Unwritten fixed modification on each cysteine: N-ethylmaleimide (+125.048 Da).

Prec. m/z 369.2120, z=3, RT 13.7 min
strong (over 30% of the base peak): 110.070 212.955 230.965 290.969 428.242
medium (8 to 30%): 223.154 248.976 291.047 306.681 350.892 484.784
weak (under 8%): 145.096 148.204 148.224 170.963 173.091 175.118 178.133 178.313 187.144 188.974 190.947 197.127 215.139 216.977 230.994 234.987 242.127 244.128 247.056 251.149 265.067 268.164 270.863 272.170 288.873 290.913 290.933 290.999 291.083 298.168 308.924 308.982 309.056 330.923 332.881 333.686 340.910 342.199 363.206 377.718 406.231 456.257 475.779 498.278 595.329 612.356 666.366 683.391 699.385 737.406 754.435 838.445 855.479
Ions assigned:
ion	m/z
y1+	175.118
y2+	272.170
y5+	612.356
y5++	306.681
y6+	683.391
y6++	342.199
y7+	754.435
y7++	377.718
y8+	855.479
y8++	428.242
y9++	484.784
b2+	251.149
y4-NH3+	498.278
y5-NH3+	595.329
y5-NH3++	298.168
y6-NH3+	666.366
y6-NH3++	333.686
y7-NH3+	737.406
y8-NH3+	838.445
y9-H2O++	475.779
a2+	223.154
p-H2O+++	363.206
int(TAA)	244.128
imm H	110.070
Shortlist:
#1 HITAAPSRPR 99%
Formula: C47H80N18O13 | Monoisotopic mass: 1104.6152 Da | Precursor mass error: -1.0 ppm | Precursor neutral mass: 1104.614 Da

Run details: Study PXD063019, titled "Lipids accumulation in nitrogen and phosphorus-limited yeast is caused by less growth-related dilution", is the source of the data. Species listed for the study: Yarrowia lipolytica and Rhodotorula toruloides. Sample details: strain: IFO0880; material: cells; method: label-free data-dependent acquisition, Orbitrap Fusion Lumos. Enzymatic digestion was performed using trypsin. Acquired with HCD fragmentation.